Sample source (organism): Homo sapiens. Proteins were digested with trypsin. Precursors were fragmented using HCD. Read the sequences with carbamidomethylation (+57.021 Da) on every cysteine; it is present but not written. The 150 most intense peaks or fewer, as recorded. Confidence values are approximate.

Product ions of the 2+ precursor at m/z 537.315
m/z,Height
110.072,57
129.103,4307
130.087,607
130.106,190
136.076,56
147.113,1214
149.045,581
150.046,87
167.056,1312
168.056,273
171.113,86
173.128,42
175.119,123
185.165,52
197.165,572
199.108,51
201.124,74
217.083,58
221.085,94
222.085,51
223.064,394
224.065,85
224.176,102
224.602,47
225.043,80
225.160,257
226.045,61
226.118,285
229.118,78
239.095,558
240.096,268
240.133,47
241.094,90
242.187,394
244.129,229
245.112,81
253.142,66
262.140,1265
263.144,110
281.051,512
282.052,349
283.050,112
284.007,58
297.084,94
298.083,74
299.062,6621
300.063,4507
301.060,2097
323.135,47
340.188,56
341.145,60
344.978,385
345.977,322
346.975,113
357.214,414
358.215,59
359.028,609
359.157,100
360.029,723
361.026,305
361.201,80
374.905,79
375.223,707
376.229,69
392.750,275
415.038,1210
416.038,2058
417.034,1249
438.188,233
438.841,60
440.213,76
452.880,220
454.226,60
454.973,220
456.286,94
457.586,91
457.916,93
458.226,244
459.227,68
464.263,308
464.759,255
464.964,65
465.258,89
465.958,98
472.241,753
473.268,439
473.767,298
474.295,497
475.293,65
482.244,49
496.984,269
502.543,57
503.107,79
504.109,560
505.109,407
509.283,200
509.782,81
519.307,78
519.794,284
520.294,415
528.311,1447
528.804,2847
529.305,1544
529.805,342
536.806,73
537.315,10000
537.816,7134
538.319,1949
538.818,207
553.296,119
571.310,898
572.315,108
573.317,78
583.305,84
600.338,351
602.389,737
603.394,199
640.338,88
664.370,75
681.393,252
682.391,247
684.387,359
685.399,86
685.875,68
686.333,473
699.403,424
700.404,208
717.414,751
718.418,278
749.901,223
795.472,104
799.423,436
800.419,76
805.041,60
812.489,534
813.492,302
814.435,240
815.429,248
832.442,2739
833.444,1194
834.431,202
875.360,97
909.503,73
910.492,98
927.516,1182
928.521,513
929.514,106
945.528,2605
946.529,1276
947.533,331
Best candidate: KLDDKVLDK
Assignment confidence: 99%
Modified residues: none; Backbone bonds with an ion: 8 of 8; Protein match: Sulfotransferase 1C4 (SULT1C4, O75897); Measured neutral mass: 1072.615 Da; Order not fixed by the main ion series: none
Matched peaks:
m/z 537.315: parent(2+)
m/z 537.816: parent(2+) isotope
m/z 129.103: y1-18
m/z 528.804: parent-17(2+)
m/z 832.442: y7
m/z 945.528: y8
m/z 538.319: parent(2+) 2nd isotope
m/z 529.305: parent-17(2+) isotope
m/z 528.311: parent-18(2+)
m/z 946.529: y8 isotope
m/z 262.140: y2
m/z 147.113: y1
m/z 833.444: y7 isotope
m/z 927.516: b8
m/z 472.241: b4
m/z 717.414: y6
m/z 602.389: y5
m/z 375.223: y3
m/z 130.087: y1-17
m/z 812.489: b7
m/z 928.521: b8 isotope
m/z 474.295: y4
m/z 473.268: y8(2+)
m/z 699.403: b6
m/z 357.214: b3
m/z 242.187: b2
m/z 600.338: b5
m/z 529.805: parent-17(2+) 2nd isotope
m/z 947.533: y8 2nd isotope
m/z 464.263: b8(2+)
m/z 813.492: b7 isotope
m/z 473.767: y8(2+) isotope
m/z 718.418: y6 isotope
m/z 225.160: b2-17
m/z 681.393: b6-18
m/z 458.226: int DDKV
m/z 814.435: y7-18
m/z 244.129: y2-18
m/z 700.404: b6 isotope
m/z 538.818: parent(2+) 3rd isotope
m/z 603.394: y5 isotope
m/z 130.106: y1-18 isotope
m/z 263.144: y2 isotope
m/z 224.176: b2-18
m/z 359.157: int DDK
m/z 910.492: b8-17
m/z 456.286: y4-18
m/z 583.305: b5-17
m/z 245.112: y2-17
m/z 229.118: int LD
m/z 201.124: int LD-28
m/z 909.503: b8-18
m/z 376.229: y3 isotope
m/z 459.227: int DDKV isotope
m/z 475.293: y4 isotope
m/z 454.226: b4-18
m/z 358.215: b3 isotope
m/z 340.188: b3-17